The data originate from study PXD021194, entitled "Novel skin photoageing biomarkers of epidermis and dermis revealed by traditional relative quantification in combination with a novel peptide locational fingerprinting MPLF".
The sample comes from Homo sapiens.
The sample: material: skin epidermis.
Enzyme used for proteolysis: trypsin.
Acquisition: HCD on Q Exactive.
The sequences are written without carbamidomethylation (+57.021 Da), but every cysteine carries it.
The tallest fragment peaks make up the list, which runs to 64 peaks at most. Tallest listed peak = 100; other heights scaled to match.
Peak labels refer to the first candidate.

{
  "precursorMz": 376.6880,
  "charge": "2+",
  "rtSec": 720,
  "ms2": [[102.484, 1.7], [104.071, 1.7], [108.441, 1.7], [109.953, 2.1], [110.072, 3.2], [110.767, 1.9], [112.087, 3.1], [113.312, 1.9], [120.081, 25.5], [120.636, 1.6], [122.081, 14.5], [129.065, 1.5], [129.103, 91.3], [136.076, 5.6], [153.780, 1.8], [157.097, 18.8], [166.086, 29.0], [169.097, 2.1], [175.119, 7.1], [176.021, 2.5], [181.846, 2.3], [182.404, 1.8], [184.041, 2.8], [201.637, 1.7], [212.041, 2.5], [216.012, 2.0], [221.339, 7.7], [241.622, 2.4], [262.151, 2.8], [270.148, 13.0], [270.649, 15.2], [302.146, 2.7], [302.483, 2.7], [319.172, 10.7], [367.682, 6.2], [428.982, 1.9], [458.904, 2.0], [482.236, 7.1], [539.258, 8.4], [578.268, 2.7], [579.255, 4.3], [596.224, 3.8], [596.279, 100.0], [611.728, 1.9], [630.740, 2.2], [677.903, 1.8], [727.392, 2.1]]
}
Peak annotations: immonium R-NH3 112.087, a2 129.103, immonium Y 136.076, b2 157.097, y1 175.119, y4 2+ 241.622, y2 262.151, y3-NH3 302.146, y3 319.172, p-H2O 2+ 367.682, y4 482.236, y5 539.258, y6-NH3 579.255, y6 596.279
Peptide: GVGGYGSR (99%)
PTMs: none | Elemental formula: C31H49N11O11 | Explained intensity: 62% | Protein match: Keratin, type II cytoskeletal 5 (KRT5, P13647) | Protein positions: 56-63 | Protein's organism: Homo sapiens | Neutral mass: 751.361 Da | Specificity: one end was not made by the enzyme